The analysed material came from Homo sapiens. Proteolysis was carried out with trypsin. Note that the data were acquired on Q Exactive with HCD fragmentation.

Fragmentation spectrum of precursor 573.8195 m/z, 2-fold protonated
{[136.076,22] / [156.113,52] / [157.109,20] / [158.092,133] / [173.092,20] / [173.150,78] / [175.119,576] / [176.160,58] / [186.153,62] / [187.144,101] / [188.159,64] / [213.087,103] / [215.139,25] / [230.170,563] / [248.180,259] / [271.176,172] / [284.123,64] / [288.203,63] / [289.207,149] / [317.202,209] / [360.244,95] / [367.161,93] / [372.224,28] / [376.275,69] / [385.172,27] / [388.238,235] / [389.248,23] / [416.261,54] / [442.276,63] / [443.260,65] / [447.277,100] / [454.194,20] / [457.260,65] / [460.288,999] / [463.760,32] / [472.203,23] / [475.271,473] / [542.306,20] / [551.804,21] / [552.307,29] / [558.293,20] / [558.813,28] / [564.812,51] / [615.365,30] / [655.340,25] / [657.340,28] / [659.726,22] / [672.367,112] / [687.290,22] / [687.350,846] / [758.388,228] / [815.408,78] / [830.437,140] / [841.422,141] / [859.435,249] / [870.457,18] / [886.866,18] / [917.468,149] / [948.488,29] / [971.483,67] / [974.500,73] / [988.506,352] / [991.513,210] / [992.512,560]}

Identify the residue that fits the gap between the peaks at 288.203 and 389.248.
Observed 101.045, residue mass 101.048, matched to threonine (T).

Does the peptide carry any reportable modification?
Yes, report a TMT 6/10/11-plex tag on the N-terminus.

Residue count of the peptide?
The peptide has 9 residues.

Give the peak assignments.
| m/z | ion |
|---|---|
| 157.109 | y1-H2O |
| 158.092 | y1-NH3 |
| 173.092 | AT internal |
| 175.119 | y1 |
| 187.144 | TI-CO internal |
| 213.087 | PD internal |
| 215.139 | TI internal |
| 230.170 | whole tag |
| 271.176 | y2-NH3 |
| 284.123 | PDA internal |
| 288.203 | y2 |
| 289.207 | a1 |
| 317.202 | b1 |
| 360.244 | a2 |
| 372.224 | y3-NH3 |
| 385.172 | PDAT internal |
| 388.238 | b2 |
| 389.248 | y3 |
| 442.276 | y4-H2O |
| 443.260 | y4-NH3 |
| 447.277 | a3 |
| 457.260 | b3-H2O |
| 460.288 | y4 |
| 475.271 | b3 |
| 558.293 | y5-NH3 |
| 564.812 | precursor-H2O^2 |
| 655.340 | y6-NH3 |
| 672.367 | y6 |
| 687.350 | b5 |
| 758.388 | b6 |
| 830.437 | y8 |
| 841.422 | b7-H2O |
| 859.435 | b7 |

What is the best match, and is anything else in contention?
[TMT6plex]-SASPDATIR
Conf.: confident, 99%
Close rivals: n/a

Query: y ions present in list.
y1, y2, y3, y4, y6 and y8.